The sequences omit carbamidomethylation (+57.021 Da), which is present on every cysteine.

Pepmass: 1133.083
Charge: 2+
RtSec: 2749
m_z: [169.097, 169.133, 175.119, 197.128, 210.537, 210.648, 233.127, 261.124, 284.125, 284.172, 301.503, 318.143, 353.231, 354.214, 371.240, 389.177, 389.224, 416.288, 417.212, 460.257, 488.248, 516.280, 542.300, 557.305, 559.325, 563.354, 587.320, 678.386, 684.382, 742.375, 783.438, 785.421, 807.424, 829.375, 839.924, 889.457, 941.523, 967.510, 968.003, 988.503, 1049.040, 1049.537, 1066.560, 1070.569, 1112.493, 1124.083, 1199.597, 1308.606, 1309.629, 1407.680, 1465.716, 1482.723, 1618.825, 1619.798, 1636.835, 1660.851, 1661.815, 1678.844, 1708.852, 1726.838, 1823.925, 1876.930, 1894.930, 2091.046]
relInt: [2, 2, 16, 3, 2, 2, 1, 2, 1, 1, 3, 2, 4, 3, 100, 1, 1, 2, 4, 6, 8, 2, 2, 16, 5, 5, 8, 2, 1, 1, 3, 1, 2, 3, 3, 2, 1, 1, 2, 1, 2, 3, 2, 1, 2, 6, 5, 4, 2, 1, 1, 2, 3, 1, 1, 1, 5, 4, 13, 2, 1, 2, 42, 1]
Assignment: APYGVVPVPADEERLDADPVR, probability 0.99
Molecular formula: C100H157N27O33; Protein match: Chorismate synthase (aroC, A0ABY6I2N3); Protein positions: 177-197; Protein's organism: Streptomyces peucetius
Matched peaks:
b2+: 169.10
internal VP-CO: 169.13
y1+: 175.12
internal VP: 197.13
internal PY-CO: 233.13
internal PY: 261.12
internal PAD: 284.13
internal PYG: 318.14
y3-H2O+: 353.23
y3-NH3+: 354.21
y3+: 371.24
b4+: 389.18
internal PYGV: 417.21
a5+: 460.26
b5+: 488.25
internal PYGVV: 516.28
y5+: 557.31
a6+: 559.33
b6+: 587.32
b7+: 684.38
b8+: 783.44
y7+: 785.42
y15++: 839.92
y16++: 889.46
y8+: 941.52
y18++: 967.51
y18++ isotope: 968.00
y19++: 1049.04
y19++ isotope: 1049.54
b11+: 1066.56
y9+: 1070.57
parent-H2O++: 1124.08
y10+: 1199.60
y13-NH3+: 1465.72
y13+: 1482.72
y15-H2O+: 1660.85
y15-NH3+: 1661.82
y15+: 1678.84
b16+: 1708.85
b18-H2O+: 1876.93
b18+: 1894.93
b20+: 2091.05

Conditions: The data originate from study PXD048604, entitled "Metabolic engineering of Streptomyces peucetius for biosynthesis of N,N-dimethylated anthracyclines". Material from Streptomyces peucetius subsp. caesius was analysed. Cleavage enzyme: trypsin. The instrument in this experiment was Q Exactive HF; ions were fragmented by HCD.